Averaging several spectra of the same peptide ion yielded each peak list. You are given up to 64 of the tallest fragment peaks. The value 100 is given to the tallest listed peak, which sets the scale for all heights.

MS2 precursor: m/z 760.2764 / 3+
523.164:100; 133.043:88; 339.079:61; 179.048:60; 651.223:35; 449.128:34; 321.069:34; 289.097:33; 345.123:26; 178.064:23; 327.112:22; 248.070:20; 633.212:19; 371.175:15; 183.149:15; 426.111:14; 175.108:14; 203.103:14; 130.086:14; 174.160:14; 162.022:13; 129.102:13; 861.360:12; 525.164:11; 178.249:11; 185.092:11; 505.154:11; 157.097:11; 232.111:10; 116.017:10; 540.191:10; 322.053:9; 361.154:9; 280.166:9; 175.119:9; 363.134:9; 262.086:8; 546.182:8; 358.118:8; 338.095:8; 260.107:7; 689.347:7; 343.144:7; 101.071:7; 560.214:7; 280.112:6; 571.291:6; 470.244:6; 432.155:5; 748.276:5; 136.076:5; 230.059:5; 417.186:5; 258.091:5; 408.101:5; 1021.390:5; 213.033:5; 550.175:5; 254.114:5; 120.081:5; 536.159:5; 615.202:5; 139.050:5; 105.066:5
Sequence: TTC[+57.0215]C[+57.0215]QPIC[+57.0215]VTSC[+57.0215]C[+57.0215]QPSC[+57.0215]C[+57.0215] - 98%
Modified residues: carbamidomethylation on C3, carbamidomethylation on C4, carbamidomethylation on C8, carbamidomethylation on C12, carbamidomethylation on C13, carbamidomethylation on C17 and carbamidomethylation on C18 | Formula: C84H139N27O33S7 | Calculated monoisotopic mass: 2277.8074 Da | Matched intensity: 72% | Species: Homo sapiens
What each peak is:
mz,ion
101.071,imm(Q)
133.043,imm(C(cam))
175.108,a(2)
179.048,y(1)
185.092,b(2)-H2O
203.103,b(2)
230.059,internal-SC[+57.0215]-H2O
232.111,internal-C[+57.0215]V-CO
248.070,internal-SC[+57.0215]
260.107,internal-C[+57.0215]V
262.086,internal-TC[+57.0215]
289.097,internal-C[+57.0215]Q
321.069,y(2)-H2O
339.079,y(2)
343.144,internal-C[+57.0215]VT-H2O
345.123,b(3)-H2O
361.154,internal-C[+57.0215]VT
363.134,b(3)
371.175,internal-PIC[+57.0215]
408.101,y(3)-H2O
426.111,y(3)
449.128,internal-C[+57.0215]C[+57.0215]Q
470.244,internal-PIC[+57.0215]V
505.154,b(4)-H2O
523.164,b(4)
536.159,internal-SC[+57.0215]C[+57.0215]Q
546.182,internal-C[+57.0215]C[+57.0215]QP
550.175,internal-TC[+57.0215]C[+57.0215]Q
571.291,internal-PIC[+57.0215]VT
633.212,b(5)-H2O
651.223,b(5)
748.276,b(6)
861.360,b(7)
1021.390,b(8)

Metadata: Sample species: Homo sapiens. Method used for fragmentation: HCD.